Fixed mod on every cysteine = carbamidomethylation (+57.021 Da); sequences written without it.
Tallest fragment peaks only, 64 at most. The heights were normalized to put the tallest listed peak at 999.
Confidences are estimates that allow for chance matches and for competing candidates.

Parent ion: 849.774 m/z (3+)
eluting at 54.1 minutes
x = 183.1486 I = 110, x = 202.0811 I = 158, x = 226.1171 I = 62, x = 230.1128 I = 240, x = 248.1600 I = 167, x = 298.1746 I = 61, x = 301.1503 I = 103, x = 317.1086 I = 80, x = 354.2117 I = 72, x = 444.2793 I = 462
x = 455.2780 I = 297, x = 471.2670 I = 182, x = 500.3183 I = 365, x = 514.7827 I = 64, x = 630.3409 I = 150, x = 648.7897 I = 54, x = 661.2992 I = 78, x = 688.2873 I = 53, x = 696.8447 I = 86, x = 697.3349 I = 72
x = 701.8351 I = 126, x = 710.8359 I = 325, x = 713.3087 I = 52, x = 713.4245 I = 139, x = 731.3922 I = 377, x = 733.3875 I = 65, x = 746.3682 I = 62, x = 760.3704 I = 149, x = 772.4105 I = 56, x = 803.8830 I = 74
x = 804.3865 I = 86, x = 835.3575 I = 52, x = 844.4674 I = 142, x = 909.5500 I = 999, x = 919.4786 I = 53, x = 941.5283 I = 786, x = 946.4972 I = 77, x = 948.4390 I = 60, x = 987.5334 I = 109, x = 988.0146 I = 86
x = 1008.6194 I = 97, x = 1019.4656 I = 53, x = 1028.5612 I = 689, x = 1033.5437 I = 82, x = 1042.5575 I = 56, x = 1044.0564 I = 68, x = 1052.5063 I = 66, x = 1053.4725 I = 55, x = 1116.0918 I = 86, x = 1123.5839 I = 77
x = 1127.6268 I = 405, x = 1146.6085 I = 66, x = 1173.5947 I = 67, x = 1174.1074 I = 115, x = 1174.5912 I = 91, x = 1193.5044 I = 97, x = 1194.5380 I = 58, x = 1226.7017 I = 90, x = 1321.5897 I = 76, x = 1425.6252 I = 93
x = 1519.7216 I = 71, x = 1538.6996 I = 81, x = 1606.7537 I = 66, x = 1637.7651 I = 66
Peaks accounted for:
- y_2, 248.1600
- y_4, 444.2793
- y_6, 630.3409
- y_7, 731.3922
- y_8, 844.4674
- y_9, 941.5283
- y_9++, 471.2670
- y_10, 1028.5612
- y_10++, 514.7827
- y_11, 1127.6268
- y_12, 1226.7017
- y_18++, 987.5334
- y_19++, 1044.0564
- y_21++, 1116.0918
- y_22++, 1173.5947
- b_2, 202.0811
- b_3, 317.1086
- b_7, 688.2873
- b_8, 835.3575
- b_11, 1193.5044
- b_12, 1321.5897
- b_12++, 661.2992
- b_13++, 710.8359
- b_14, 1519.7216
- b_14++, 760.3704
- b_15, 1606.7537
- b_15++, 803.8830
- b_20++, 1052.5063
- b_13-H2O++, 701.8351
- int SPI, 298.1746
- b_15++ iso1, 804.3865
Leading candidate: SNDGSLNFDKDKVVSPITGEPVTK (very likely, 90%)
Modified residues: none | Chemical formula: C110H179N29O40 | Cleavages seen: 16 of 23 | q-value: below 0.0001 | Organism: Nasonia vitripennis | Neutral mass: 2546.300 Da | Residues whose order the peaks leave open: S1-N2, G4-S5, D9-D11, G19-E20, P21-V22, T23-K24

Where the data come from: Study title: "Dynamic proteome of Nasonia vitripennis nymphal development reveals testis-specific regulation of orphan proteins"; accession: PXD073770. The sample under study is from Nasonia vitripennis. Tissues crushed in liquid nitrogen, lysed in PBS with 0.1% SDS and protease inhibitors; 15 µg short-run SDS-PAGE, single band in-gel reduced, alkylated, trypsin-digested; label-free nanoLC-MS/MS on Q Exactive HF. enzyme=trypsin. The mass spectrometer was Q Exactive HF.